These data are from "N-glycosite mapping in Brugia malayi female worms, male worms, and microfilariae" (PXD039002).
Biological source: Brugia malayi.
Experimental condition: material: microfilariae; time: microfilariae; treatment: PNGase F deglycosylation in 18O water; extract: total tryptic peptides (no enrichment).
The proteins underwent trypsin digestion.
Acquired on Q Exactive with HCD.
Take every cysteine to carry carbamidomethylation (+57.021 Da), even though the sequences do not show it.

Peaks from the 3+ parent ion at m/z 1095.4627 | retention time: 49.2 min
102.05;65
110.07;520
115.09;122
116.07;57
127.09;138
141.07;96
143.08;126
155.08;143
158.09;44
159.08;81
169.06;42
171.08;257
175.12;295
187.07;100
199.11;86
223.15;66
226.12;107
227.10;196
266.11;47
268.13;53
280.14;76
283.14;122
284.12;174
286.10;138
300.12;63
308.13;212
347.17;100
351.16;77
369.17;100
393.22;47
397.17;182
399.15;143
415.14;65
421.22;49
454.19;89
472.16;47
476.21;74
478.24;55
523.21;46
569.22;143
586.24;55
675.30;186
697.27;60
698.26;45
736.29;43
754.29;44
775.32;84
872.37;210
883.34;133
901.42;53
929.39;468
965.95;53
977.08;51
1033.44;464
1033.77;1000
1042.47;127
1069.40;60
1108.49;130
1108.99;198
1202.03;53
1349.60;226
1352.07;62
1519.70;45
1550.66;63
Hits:
1) GEP(+15.99)GPEGDQGEP(+15.99)GDEGPQGLP(+15.99)GHIGPP(+15.99)GEEGDR: likely
2) GEPGP(+15.99)EGDQGEP(+15.99)GDEGPQGLP(+15.99)GHIGPP(+15.99)GEEGDR: unlikely
Observed mass: 3283.366 Da
Fragment ions for the first candidate:
102.05,immonium E
110.07,immonium H
158.09,y1-NH3
159.08,a2
169.06,b2-H2O
175.12,y1
187.07,b2
266.11,internal GPE-H2O
268.13,internal P(+15.99)GP
283.14,internal GPQ
284.12,internal GPE
286.10,internal P(+15.99)GD
300.12,b3
308.13,internal P(+15.99)GH
347.17,y3
397.17,internal EP(+15.99)GP
399.15,internal PEGD
415.14,internal EP(+15.99)GD
421.22,internal LP(+15.99)GH
454.19,b5
472.16,internal P(+15.99)GDEG
476.21,y4
478.24,internal P(+15.99)GHIG
569.22,internal P(+15.99)GPEGD
675.30,y13²⁺
775.32,y7
872.37,y8
883.34,b9
901.42,y18²⁺
929.39,y9
965.95,y19²⁺
1033.44,y31³⁺
1033.77,y31³⁺ 13C
1042.47,y10
1069.40,b11
1108.49,y22²⁺
1108.99,y22²⁺ 13C
1349.60,y13
1519.70,y15